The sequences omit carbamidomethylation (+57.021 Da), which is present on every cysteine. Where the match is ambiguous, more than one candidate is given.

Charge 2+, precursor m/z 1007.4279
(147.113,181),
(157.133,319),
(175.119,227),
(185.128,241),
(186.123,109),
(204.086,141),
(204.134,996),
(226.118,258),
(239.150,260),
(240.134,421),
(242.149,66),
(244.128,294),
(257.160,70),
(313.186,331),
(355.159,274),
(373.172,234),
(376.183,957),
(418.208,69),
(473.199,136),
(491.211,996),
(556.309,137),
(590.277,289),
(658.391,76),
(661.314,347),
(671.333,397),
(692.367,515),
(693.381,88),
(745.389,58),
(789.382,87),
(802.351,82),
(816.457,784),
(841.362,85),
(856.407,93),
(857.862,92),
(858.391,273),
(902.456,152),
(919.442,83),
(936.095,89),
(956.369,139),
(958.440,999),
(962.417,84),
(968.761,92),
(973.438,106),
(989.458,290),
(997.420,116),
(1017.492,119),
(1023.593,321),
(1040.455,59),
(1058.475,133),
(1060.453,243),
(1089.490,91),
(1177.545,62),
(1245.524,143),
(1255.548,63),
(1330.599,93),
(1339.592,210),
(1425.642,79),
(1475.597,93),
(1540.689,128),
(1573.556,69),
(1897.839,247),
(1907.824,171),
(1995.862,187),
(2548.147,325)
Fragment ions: 147.113 y1, 204.134 y2, 376.183 y4, 491.211 y5, 590.277 y6, 661.314 y7, 956.369 y9, 1573.556 y15, 185.128 b2, 313.186 b3, 556.309 b5, 671.333 b6, 856.407 b8, 1058.475 b10, 186.123 y2-H2O, 473.199 y5-H2O, 858.391 y9-H3PO4, 1060.453 y11-H3PO4, 1245.524 y13-H3PO4, 1475.597 y15-H3PO4, 802.351 y16-H3PO4^2+, 1040.455 b10-H2O, 1255.548 b12-H3PO4, 1540.689 b15-H3PO4, 157.133 a2, 958.440 precursor-H3PO4^2+, 242.149 int(IQ), 244.128 int(KD), 257.160 int(QK)
Proposed sequence: AIQKDDGQSDS(+79.97)QAVDGDGK
Confidence: 98%
Molecular formula: C76H125N24O38P
Cleavages seen: 13 of 18
Protein: Chromogranin-A (Chga, P26339)
Species: Mus musculus
Measured neutral mass: 2012.841 Da
Order taken from the database: A1-I2, G7-Q8, S9-D10, S11-Q12, G16-D17

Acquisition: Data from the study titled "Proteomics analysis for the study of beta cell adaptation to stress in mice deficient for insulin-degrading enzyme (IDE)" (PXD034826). Organism: Mus musculus. Experimental condition: strain: NOD; material: pancreatic islets. Enzyme used for proteolysis: trypsin. Mass spectrometer: timsTOF. The peak lists were processed by MaxQuant, which moves fragments of known charge to their 1+ m/z.